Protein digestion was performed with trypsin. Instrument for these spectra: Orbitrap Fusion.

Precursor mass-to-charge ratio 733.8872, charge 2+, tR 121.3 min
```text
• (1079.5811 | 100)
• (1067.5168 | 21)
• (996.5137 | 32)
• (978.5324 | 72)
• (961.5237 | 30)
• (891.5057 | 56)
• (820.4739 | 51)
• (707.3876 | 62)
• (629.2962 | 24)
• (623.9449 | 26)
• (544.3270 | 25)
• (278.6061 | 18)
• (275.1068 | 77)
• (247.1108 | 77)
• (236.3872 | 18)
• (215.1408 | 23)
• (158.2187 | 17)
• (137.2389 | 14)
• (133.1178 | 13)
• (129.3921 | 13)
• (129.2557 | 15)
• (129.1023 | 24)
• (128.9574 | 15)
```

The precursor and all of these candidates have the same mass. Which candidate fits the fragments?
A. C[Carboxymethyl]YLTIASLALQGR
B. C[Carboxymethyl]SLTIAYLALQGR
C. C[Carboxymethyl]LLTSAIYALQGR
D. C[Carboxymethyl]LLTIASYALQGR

Selected: C, C[Carboxymethyl]LLTSAIYALQGR. Matched b and y ions by option: 1 for A, 3 for B, 7 for C and 5 for D.

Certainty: 0.99
Annotated peaks:
mz,ion
215.1408,int LT
247.1108,a2
275.1068,b2
544.3270,y5
629.2962,b6-H2O
707.3876,y6
820.4739,y7
891.5057,y8
961.5237,y9-NH3
978.5324,y9
1079.5811,y10